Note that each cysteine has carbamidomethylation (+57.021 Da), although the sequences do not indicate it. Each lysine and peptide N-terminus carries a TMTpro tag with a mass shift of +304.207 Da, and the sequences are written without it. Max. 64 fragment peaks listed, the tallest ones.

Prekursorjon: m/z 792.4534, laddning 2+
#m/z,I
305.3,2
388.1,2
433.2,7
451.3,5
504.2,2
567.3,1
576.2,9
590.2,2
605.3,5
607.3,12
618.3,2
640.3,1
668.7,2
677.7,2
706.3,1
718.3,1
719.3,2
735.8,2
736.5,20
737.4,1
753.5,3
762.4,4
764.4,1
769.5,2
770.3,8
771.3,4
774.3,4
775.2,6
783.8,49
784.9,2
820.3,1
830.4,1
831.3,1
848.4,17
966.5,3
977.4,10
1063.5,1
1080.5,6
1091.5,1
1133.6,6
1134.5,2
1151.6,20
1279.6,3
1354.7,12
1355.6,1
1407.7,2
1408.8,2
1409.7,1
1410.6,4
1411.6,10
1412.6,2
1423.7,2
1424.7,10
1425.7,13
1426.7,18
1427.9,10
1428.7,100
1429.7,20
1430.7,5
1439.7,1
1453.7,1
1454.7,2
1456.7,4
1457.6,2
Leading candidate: QANTEERK, probability 99%
Modifications: only the fixed ones; Theoretical neutral mass: 1582.8924 Da; Precursor error: -0.1 ppm; Matched intensity: 35%; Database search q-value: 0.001; Precursor neutral mass: 1582.892 Da; Order taken from the database: none
Explained peaks: 451.3 (y1); 504.2 (b2); 576.2 (y7++); 607.3 (y2); 618.3 (b3); 719.3 (b4); 736.5 (y3); 737.4 (y3 iso1); 783.8 (p-H2O++); 830.4 (b5-H2O); 848.4 (b5); 966.5 (y5); 977.4 (b6); 1080.5 (y6); 1151.6 (y7)

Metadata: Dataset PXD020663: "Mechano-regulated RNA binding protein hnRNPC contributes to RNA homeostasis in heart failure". The biological source of the sample is Homo sapiens. The proteins were cleaved with trypsin. The instrument was Orbitrap Fusion Lumos, and the fragmentation method was CID. MS2 resolution: low (0.5 m/z tolerance).